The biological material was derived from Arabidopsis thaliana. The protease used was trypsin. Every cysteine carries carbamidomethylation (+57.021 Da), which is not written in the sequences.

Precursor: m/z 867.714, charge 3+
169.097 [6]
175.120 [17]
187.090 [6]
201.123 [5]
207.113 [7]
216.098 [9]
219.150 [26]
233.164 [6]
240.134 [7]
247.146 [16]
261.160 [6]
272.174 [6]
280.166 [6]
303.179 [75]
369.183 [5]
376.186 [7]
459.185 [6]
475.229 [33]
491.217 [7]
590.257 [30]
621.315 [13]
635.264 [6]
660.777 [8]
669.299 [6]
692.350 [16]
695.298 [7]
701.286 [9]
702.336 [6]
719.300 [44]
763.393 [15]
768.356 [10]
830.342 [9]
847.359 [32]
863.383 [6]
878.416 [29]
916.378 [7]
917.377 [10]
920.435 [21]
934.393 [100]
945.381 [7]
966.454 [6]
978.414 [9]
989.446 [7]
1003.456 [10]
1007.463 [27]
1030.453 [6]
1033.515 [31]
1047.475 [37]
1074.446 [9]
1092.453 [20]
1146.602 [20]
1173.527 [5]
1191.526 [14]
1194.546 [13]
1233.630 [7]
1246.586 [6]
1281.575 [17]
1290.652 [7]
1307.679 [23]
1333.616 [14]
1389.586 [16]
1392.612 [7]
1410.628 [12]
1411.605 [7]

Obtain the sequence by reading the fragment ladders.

The neutral mass is 2600.120 Da for the 3+ precursor at m/z 867.714.

y ions read from the C-terminal end; the starting point is water plus a proton (19.018):
y1 175.120: +156.102 = R
y2 303.179: +128.059 = Q
y4 475.229: +172.050 = a gap that could be D + G
y5 590.257: +115.028 = D
y6 719.300: +129.043 = E
y7 847.359: +128.059 = Q
y8 934.393: +87.034 = S
y9 1047.475: +113.082 = L/I
y10 1194.546: +147.071 = F
y11 1281.575: +87.029 = S
y12 1410.628: +129.053 = E
The gap from the last y ion to the whole peptide (MH+) is 1190.50, which corresponds to a stretch of undetermined residues

Reading the b ions from the N-terminus, with a proton (1.007) as the start:
b2 247.146: +246.139 = a gap that could be F + V
b3 376.186: +129.040 = E
b4 491.217: +115.031 = D
b? 863.383: +372.166 = a mass that would fit W + W
b? 978.414: +115.031 = D
b? 1092.453: +114.039 = N
b? 1191.526: +99.073 = V

Putting the steps together: [246.139 Da]ED[372.166 Da]DNVESFLSQED[172.050 Da]QR. This is not a full sequence. L is written for L/I.

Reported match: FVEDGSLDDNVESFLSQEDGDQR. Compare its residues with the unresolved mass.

246.139: FV, 246.137 by calculation
372.166: GSLD, 372.164 by calculation
172.050: GD, 172.048 by calculation
The peptide's calculated mass is 2600.115 Da.

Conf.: confident
Fragment annotation: {"y1": 175.120, "int SL": 201.123, "int SQ": 216.098, "a2": 219.150, "int FL-28": 233.164, "b2": 247.146, "int FL": 261.160, "y2": 303.179, "b3": 376.186, "y8-17^2": 459.185, "y4": 475.229, "b4": 491.217, "y5": 590.257, "y6-18": 701.286, "y6": 719.300, "y7": 847.359, "b8": 863.383, "y8-18": 916.378, "y8": 934.393, "b9": 978.414, "y9-17": 1030.453, "y9": 1047.475, "b10-18": 1074.446, "b10": 1092.453, "b11": 1191.526, "y10": 1194.546, "y11": 1281.575, "b13-18": 1389.586, "y12-18": 1392.612, "y12": 1410.628}